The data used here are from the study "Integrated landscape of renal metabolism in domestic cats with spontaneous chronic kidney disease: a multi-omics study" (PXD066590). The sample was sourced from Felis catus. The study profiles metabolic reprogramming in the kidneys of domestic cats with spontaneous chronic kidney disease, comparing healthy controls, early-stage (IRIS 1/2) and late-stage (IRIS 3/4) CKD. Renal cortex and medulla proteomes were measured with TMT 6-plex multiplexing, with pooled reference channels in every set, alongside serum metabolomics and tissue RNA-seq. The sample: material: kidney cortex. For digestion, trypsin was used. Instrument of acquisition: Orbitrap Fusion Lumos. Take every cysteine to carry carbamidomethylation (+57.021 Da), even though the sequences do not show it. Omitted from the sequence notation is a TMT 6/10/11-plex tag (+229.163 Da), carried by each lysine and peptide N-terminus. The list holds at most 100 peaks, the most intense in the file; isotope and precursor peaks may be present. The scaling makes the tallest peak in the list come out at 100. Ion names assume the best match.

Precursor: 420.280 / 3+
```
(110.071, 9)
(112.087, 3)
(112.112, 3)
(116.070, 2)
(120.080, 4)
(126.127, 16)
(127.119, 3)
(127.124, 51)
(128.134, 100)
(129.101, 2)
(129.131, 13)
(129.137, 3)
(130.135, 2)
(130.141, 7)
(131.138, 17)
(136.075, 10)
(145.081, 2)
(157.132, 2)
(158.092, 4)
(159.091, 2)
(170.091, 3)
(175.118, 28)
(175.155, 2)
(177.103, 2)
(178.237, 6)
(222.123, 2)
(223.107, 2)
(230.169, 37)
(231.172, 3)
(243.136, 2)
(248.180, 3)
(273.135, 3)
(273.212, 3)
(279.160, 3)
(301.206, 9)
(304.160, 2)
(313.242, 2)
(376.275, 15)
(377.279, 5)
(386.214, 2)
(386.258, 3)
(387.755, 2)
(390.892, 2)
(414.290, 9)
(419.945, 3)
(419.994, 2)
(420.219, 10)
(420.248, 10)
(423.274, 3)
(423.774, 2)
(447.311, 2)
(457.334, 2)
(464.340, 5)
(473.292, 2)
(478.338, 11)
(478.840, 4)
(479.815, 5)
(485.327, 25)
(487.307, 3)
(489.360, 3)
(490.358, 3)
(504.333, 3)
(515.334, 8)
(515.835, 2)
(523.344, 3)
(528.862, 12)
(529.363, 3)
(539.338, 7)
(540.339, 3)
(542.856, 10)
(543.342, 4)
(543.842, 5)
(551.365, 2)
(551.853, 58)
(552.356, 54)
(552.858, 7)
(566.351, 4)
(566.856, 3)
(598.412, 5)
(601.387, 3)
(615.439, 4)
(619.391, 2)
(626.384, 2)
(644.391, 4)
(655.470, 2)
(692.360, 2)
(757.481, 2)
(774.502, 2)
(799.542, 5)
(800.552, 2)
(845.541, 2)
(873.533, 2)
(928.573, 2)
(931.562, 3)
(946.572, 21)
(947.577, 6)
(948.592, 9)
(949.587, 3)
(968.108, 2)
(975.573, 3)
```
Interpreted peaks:
175.12,y1 +R
304.16,y2 +E
774.50,y4 +IK
387.76,y4++
845.54,y5 +A
423.27,y5++
479.82,y6++ +L
301.21,b1 +A
414.29,b2 +L
485.33,b3 +A
598.41,b4 +I
478.34,b5++ +K
542.86,b6++ +E
158.09,y1-NH3
644.39,y3-NH3
757.48,y4-NH3
273.21,a1
457.33,a3
655.47,int. LAIK
112.09,Imm-R-NH3
230.17,whole tag
126.13,reporter ion
127.12,reporter ion
127.12,reporter ion
128.13,reporter ion
129.13,reporter ion
129.14,reporter ion
130.14,reporter ion
130.14,reporter ion
131.14,reporter ion
231.17,whole tag M+1
423.77,y5++ M+1
478.84,b5++ M+1
ID: ALAIKER [very strong, 99%]
Modified residues: only the fixed ones
Calculated mass: 1257.8175 Da
Share of listed intensity explained: 50%
Bond coverage: 6 of 6
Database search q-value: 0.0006
From protein: Neprilysin (MME, A0ABI7WS94)
Species: Felis catus
Precursor neutral mass: 1257.818 Da